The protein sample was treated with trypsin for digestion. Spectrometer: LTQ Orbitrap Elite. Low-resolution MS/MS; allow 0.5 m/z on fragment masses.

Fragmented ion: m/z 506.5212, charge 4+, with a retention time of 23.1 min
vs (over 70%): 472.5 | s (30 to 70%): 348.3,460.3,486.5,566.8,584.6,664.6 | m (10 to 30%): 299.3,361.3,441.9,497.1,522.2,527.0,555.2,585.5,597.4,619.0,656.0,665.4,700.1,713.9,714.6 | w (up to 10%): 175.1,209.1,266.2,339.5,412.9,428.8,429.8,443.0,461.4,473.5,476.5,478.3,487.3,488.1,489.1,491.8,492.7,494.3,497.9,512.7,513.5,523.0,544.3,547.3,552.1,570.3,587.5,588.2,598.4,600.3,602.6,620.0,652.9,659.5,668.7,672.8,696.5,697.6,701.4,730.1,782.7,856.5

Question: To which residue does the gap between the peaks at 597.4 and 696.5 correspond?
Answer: That is a gap of 99.1, so it matches valine (V) (residue mass 99.1).

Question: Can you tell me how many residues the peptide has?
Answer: Residues: 17.

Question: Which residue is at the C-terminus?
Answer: R (arginine).

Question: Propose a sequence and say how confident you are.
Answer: RRAPVDEFPVC[Carbamidomethyl]VHVVSR
How sure: firm

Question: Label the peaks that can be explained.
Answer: 486.5 b(8) 2+, 348.3 b(6) 2+, 664.6 b(11) 2+, 584.6 b(10) 2+, 460.3 y(4), 527.0 y(9) 2+, 361.3 y(3), 597.4 y(5), 522.2 b(13) 3+, 555.2 b(14) 3+, 299.3 y(5) 2+, 412.9 b(7) 2+, 478.3 y(8) 2+, 461.4 y(4) isotope, 600.3 y(10) 2+, 696.5 y(6), 782.7 b(13) 2+, 598.4 y(5) isotope, 175.1 y(1), 856.5 y(7)

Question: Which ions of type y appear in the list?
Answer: y1, y3, y4, y5, y6, y7, y8, y9 and y10.